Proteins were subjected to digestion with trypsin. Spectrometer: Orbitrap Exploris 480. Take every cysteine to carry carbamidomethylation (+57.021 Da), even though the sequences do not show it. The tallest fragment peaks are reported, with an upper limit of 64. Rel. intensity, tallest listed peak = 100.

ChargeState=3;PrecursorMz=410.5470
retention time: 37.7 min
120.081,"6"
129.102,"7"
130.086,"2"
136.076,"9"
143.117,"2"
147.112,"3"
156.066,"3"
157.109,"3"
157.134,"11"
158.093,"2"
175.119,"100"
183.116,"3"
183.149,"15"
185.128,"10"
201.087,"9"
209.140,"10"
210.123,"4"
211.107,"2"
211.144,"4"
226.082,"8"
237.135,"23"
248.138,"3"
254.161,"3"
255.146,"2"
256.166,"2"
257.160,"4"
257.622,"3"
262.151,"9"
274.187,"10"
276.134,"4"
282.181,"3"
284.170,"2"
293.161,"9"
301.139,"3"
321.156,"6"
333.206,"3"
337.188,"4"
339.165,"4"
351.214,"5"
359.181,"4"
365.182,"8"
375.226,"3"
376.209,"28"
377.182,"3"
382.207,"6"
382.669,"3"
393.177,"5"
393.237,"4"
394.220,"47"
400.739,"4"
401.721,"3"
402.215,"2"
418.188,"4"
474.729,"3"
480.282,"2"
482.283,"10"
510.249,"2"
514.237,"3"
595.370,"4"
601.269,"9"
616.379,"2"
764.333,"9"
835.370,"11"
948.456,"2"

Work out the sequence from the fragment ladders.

The precursor's neutral mass is 1228.619 Da, given m/z 410.5470 and charge 3+.

y series, C-terminal residue first, counted from water plus a proton (19.018):
y1 175.119: +156.101 = R
y2 262.151: +87.032 = S
y3 377.182: +115.031 = D
y4 514.237: +137.055 = H
y5 601.269: +87.032 = S
y6 764.333: +163.064 = Y
y7 835.370: +71.037 = A
y8 948.456: +113.086 = L/I
Remaining mass between the last y ion and MH+: 281.17 = a gap of unknown composition

Take a proton (1.007) as the start and read the b series from the N-terminus:
b2 211.144: +210.137 = a gap that may be L/I + P (this step gives no order)
b3 282.181: +71.037 = A

The steps fix [210.137]ALAYSHDSR, where a mass stands for residues that they leave open. Leu and Ile weigh the same, so both are written L.

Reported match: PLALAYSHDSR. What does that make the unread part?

PL accounts for the 210.137 gap (calc. 210.137).
The whole peptide comes to 1228.620 Da, against 1228.619 measured.

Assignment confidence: 99%
Annotated peaks: imm Y = 136.076, y(1)-H2O = 157.109, y(1)-NH3 = 158.093, y(1) = 175.119, a(2) = 183.149, b(2) = 211.144, internal ALA = 256.166, y(4) 2+ = 257.622, y(2) = 262.151, b(3) = 282.181, y(5) 2+ = 301.139, y(3) = 377.182, y(6) 2+ = 382.669, y(7) 2+ = 418.188, y(8) 2+ = 474.729, y(9) 2+ = 510.249, y(4) = 514.237, y(5) = 601.269, y(6) = 764.333, y(7) = 835.370, y(8) = 948.456